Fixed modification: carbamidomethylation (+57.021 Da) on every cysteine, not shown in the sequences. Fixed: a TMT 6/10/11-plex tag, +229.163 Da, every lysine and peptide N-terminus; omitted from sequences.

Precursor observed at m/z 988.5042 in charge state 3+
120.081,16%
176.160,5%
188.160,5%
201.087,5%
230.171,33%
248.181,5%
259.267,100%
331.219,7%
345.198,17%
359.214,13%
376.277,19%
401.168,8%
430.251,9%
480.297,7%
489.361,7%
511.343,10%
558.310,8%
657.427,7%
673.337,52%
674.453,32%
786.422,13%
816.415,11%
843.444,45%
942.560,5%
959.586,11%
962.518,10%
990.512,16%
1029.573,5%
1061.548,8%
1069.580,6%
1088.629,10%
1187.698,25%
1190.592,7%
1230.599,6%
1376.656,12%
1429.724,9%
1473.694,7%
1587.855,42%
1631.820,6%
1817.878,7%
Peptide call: EAQDLGFAEADPTSDVEGLDAARK (confidence 0.99)
Elemental formula: C121[13C]8H205N31[15N]2O46 | Share of listed intensity explained: 67% | Species: Bacillus subtilis | Neutral mass: 2962.491 Da | Residues whose order the peaks leave open: A10-D11, P12-D15, G18-D20, A21-R23
What each peak is: y1 at 376.277, y4 at 674.453, y7 at 959.586, y7²⁺ at 480.297, y8 at 1088.629, y9 at 1187.698, y13 at 1587.855, b1 at 359.214, b2 at 430.251, b3 at 558.310, b4 at 673.337, b5 at 786.422, b6 at 843.444, b7 at 990.512, b8 at 1061.548, b9 at 1190.592, b11 at 1376.656, y4-NH3 at 657.427, y7-NH3 at 942.560, a1 at 331.219, a7 at 962.518, internal AE at 201.087, internal DPTS at 401.168, immonium F at 120.081, whole tag at 230.171

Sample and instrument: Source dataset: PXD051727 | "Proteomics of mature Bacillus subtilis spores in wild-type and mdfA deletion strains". The sample comes from Bacillus subtilis PY79. The sample: strain: PY79; material: mature spores; extract: high pH reversed-phase peptide fraction; fraction: 1. The digestion used trypsin. The mass spectrometer used for acquisition was Orbitrap Fusion.